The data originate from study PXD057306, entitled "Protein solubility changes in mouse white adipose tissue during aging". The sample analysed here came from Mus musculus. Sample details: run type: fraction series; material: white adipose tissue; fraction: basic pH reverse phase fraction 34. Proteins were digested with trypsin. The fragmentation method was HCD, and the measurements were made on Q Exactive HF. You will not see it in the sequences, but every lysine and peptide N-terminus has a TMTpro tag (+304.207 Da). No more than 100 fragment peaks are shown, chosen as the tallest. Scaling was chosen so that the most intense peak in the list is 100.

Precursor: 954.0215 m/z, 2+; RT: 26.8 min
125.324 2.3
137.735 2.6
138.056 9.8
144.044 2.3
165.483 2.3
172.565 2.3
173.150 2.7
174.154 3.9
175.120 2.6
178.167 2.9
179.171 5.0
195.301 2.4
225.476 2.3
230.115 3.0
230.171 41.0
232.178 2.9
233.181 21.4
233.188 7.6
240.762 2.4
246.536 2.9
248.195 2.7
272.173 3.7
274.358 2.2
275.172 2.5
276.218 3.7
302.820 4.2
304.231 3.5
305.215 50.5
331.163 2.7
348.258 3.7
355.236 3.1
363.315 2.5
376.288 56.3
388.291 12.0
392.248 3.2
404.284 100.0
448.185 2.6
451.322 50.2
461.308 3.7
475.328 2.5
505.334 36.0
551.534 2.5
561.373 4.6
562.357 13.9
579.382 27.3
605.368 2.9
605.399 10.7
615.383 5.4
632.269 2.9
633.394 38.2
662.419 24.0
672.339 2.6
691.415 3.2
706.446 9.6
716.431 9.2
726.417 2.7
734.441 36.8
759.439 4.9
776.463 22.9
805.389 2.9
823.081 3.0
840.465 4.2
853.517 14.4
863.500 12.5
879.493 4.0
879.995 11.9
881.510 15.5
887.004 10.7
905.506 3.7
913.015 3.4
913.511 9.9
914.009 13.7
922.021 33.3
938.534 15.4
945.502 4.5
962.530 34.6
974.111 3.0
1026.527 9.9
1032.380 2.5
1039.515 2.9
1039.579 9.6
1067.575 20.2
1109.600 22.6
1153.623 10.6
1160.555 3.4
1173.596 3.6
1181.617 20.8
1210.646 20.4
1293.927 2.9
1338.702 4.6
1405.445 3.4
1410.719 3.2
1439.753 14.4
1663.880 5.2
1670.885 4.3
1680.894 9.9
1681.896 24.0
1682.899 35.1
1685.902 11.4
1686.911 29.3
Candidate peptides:
- VTQTFGENM(ox)QK (confident)
Modifications: oxidation on M9 | Chemical formula: C70[13C]14H137N17[15N]4O26S | Precursor mass error: +8.9 ppm | Bond coverage: 10 of 10 | Protein: Apolipoprotein A-IV (Apoa4, P06728) | Species: Mus musculus | Observed mass: 1906.028 Da | Stretches of unproven order: none
What each peak is:
* 451.322 = y(1)
* 579.382 = y(2)
* 726.417 = y(3)
* 840.465 = y(4)
* 1026.527 = y(6)
* 1173.596 = y(7)
* 404.284 = b(1)
* 505.334 = b(2)
* 633.394 = b(3)
* 734.441 = b(4)
* 881.510 = b(5)
* 938.534 = b(6)
* 1067.575 = b(7)
* 1181.617 = b(8)
* 561.373 = y(2)-H2O
* 562.357 = y(2)-NH3
* 662.419 = y(3)-CH4SO
* 776.463 = y(4)-CH4SO
* 905.506 = y(5)-CH4SO
* 962.530 = y(6)-CH4SO
* 1109.600 = y(7)-CH4SO
* 1210.646 = y(8)-CH4SO
* 1338.702 = y(9)-CH4SO
* 1439.753 = y(10)-CH4SO
* 615.383 = b(3)-H2O
* 716.431 = b(4)-H2O
* 863.500 = b(5)-H2O
* 376.288 = a(1)
* 605.399 = a(3)
* 706.446 = a(4)
* 853.517 = a(5)
* 1039.579 = a(7)
* 1153.623 = a(8)
* 922.021 = precursor-CH4SO(2+)
* 945.502 = precursor-NH3(2+)
* 230.115 = TQ internal
* 331.163 = TQT internal
* 448.185 = FGEN internal
* 305.215 = tag ion